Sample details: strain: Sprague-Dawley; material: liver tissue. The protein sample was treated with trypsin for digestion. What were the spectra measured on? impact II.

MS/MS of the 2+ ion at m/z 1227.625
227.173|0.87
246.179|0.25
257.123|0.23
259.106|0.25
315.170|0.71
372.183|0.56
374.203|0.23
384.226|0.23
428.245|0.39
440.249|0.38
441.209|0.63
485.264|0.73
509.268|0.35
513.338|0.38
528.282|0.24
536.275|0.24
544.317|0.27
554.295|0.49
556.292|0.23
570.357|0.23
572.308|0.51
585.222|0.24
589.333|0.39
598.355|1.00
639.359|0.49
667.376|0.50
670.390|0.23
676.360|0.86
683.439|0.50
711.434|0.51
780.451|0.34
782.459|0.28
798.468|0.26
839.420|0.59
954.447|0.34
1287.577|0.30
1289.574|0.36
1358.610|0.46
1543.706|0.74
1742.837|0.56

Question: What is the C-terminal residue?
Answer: Lysine, i.e. K.

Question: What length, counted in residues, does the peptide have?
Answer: The peptide has 25 residues.

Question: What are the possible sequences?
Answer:
1. LILGSGGLSIGQAGEFDYSGSQAVK 0.99

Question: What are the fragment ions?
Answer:
  246.179 y2
  589.333 y6
  676.360 y7
  839.420 y8
  954.447 y9
  1287.577 y12
  1358.610 y13
  1543.706 y15
  227.173 b2
  598.355 b7
  711.434 b8
  798.468 b9
  428.245 y4-17
  572.308 y6-17
  780.451 b9-18
  570.357 a7
  683.439 a8
  257.123 internal GQA

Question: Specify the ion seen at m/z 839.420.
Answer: At m/z 839.420: y8, corresponding to the last 8 residues (YSGSQAVK), charge 1+.

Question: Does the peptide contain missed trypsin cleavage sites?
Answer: None were missed.

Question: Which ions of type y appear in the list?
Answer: y2, y6, y7, y8, y9, y12, y13 and y15.

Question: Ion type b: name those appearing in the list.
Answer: b2, b7, b8 and b9.